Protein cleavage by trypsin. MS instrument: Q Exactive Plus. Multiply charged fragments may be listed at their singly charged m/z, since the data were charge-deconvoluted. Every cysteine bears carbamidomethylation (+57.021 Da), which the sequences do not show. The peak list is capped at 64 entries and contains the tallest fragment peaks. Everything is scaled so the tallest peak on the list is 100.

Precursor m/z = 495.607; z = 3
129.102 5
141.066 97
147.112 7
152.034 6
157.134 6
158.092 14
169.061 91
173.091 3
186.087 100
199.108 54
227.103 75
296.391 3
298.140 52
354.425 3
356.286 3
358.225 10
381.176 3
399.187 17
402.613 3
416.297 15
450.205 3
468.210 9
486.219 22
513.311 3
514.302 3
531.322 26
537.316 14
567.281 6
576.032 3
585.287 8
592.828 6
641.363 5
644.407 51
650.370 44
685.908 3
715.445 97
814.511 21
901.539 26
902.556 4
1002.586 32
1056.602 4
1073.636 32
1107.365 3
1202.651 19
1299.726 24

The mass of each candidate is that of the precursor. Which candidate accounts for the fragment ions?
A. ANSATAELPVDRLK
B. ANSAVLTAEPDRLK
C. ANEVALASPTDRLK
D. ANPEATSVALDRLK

It's D: ANPEATSVALDRLK. Matched b and y fragment ions: 6 for A, 6 for B, 6 for C and 15 for D.

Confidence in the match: 0.99
Fragment annotation:
147.112  y1
416.297  y3
531.322  y4
644.407  y5
715.445  y6
358.225  y6++
814.511  y7
901.539  y8
1002.586  y9
1073.636  y10
537.316  y10++
1202.651  y11
1299.726  y12
650.370  y12++
186.087  b2
129.102  y1-H2O
513.311  y4-H2O
514.302  y4-NH3
1056.602  y10-NH3
592.828  y11-H2O++
641.363  y12-H2O++
169.061  b2-NH3
158.092  a2
173.091  AT internal
199.108  PE-CO internal
227.103  PE internal
298.140  PEA internal
399.187  PEAT internal
486.219  PEATS internal
585.287  PEATSV internal